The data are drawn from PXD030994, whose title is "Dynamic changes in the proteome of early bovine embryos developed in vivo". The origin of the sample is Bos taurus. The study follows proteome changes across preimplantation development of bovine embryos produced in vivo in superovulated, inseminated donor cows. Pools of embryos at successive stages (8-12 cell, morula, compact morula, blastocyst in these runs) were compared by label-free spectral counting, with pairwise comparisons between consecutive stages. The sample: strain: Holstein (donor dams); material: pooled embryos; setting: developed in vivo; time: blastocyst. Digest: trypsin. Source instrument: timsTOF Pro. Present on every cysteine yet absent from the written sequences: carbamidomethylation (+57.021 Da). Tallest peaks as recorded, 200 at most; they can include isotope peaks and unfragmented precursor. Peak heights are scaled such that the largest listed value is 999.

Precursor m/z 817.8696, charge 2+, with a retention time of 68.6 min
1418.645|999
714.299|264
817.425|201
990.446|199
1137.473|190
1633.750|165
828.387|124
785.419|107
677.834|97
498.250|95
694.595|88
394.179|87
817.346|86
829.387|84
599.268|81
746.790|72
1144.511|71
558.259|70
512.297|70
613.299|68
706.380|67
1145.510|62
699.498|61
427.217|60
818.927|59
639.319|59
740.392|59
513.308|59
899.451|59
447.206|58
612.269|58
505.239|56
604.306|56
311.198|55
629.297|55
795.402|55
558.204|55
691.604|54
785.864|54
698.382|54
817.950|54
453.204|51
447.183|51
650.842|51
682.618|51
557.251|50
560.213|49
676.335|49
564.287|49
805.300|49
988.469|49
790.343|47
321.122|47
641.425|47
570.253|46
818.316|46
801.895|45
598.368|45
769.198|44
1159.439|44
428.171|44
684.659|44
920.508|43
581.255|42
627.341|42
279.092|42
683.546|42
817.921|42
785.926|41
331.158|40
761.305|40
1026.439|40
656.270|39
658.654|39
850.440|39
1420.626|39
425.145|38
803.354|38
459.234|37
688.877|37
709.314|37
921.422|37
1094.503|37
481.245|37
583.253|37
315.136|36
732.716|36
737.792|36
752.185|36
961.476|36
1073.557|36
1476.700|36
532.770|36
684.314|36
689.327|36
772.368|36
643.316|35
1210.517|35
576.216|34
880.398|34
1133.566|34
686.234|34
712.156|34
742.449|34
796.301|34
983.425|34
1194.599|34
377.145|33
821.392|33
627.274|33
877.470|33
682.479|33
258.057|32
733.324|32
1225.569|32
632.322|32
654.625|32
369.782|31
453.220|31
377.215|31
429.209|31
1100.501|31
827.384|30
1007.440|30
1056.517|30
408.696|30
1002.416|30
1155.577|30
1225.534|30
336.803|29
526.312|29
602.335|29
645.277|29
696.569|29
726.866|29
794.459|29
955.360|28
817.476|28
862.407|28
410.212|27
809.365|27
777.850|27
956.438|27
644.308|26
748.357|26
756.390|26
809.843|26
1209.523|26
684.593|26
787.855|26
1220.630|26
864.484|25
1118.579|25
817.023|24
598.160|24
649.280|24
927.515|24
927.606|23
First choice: ESPLAM[Oxidation]YIDSYSSR
Confidence: high
Mods: oxidation on M6
Matched intensity: 27%
Bond coverage: 7 of 13
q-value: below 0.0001
Protein match: NADH dehydrogenase [ubiquinone] 1 alpha subcomplex assembly factor 3 (NDUFAF3, Q2HJI2)
Residues: 53-66
Observed mass: 1633.725 Da
Peak annotations: 599.268 y5, 714.299 y6 +D, 827.384 y7 +I, 990.446 y8 +Y, 1137.473 y9 +M[Oxidation], 1418.645 y12 +PLA, 427.217 b4, 498.250 b5 +A, 645.277 b6 +M[Oxidation], 921.422 b8 +YI, 581.255 y5-H2O, 809.365 y7-H2O, 1144.511 y10-CH4SO, 627.274 b6-H2O, 790.343 b7-H2O, 785.864 p-CH4SO 2+, 429.209 PLAM[Oxidation] internal, 1145.510 y10-CH4SO isotope